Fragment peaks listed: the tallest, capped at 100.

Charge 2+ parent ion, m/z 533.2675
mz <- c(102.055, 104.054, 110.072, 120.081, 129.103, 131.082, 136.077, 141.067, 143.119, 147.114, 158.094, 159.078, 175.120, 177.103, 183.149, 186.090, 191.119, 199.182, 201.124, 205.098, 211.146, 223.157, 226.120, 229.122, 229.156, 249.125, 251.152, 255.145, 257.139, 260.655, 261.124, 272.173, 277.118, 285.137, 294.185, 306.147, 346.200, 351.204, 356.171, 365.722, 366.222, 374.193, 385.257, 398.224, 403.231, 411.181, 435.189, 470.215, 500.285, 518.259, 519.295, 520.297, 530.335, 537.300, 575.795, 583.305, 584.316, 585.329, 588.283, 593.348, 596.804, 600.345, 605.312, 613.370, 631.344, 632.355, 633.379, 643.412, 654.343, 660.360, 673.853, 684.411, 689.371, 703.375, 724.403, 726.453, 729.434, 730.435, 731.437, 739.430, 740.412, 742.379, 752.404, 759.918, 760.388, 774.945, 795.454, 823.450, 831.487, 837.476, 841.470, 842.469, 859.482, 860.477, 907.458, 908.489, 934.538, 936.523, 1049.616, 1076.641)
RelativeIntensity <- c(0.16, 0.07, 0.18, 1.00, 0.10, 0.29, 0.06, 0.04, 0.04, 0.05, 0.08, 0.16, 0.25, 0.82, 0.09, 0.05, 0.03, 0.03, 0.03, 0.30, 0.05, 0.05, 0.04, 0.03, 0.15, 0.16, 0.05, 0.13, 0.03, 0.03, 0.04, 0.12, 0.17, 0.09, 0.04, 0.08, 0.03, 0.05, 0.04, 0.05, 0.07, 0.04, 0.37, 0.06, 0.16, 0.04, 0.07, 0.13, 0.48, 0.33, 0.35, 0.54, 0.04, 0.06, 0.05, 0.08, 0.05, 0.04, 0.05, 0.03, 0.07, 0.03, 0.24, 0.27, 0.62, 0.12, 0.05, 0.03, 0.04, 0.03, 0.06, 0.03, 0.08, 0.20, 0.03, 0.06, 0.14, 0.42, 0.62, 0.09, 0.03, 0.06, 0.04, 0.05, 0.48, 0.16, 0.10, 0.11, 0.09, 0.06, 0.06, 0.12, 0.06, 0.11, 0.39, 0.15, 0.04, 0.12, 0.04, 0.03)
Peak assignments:
- y1 +R, 175.120
- y3 +LD, 403.231
- y4 +D, 518.259
- y5 +I, 631.344
- y6 +E, 760.388
- y7 +F, 907.458
- b2 +SA, 159.078
- b3 +F, 306.147
- b4 +E, 435.189
- y1-NH3, 158.094
- y6-H2O, 742.379
- b2-H2O, 141.067
- a2, 131.082
- imm E, 102.055
- imm F, 120.081
Best hit: SAFEIDLDR [99%]
Calculated monoisotopic mass: 1064.5138 Da
Precursor mass error: +6.2 ppm
Share of listed intensity explained: 30%
Bond coverage: 6 of 8
Source protein: Transposase, IS4 family (SAMN02745219_03493, A0A1M6MPD2)
Location: 375-383

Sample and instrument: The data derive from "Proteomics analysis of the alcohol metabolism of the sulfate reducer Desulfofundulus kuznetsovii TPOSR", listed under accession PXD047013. Sample species: Desulfofundulus sp. TPOSR. The sample: strain: TPOSR (DSM 110707); genome: GCF_011393055.1; material: cells; treatment: lactate (20 mM) as electron donor; time: mid-exponential phase. Proteolysis: trypsin. Instrument: Orbitrap Exploris 480; fragmentation: HCD.